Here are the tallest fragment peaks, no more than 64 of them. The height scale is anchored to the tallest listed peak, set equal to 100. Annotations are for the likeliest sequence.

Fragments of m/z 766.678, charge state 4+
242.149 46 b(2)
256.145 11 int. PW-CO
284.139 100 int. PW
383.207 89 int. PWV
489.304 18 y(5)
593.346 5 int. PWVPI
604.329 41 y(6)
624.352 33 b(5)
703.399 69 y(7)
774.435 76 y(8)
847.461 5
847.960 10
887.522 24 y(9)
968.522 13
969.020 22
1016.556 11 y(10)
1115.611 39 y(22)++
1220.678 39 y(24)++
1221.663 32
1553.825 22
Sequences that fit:
- LQPWVPIPAASTVRPASYLELAVDASALK | 90%
Molecular formula: C142H227N35O40
Matched intensity: 85%
Bonds covered: 9 of 28
Neutral mass: 3062.683 Da
Residues whose order the peaks leave open: L1-Q2, P3-V5, P6-I7, P8-L19, A25-K29

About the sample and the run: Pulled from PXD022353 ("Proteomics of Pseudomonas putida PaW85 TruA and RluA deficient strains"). Sample: Pseudomonas putida KT2440. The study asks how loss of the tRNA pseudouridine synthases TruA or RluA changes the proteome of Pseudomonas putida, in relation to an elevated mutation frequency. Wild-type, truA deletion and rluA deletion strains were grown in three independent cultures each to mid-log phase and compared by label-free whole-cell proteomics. Conditions of this sample: strain: PaW85 (KT2440 isogenic); material: whole cells; genotype: wild type; medium: M9 glucose + casamino acids; time: mid-log phase. Enzyme used for proteolysis: trypsin. Instrument of acquisition: LTQ Orbitrap XL.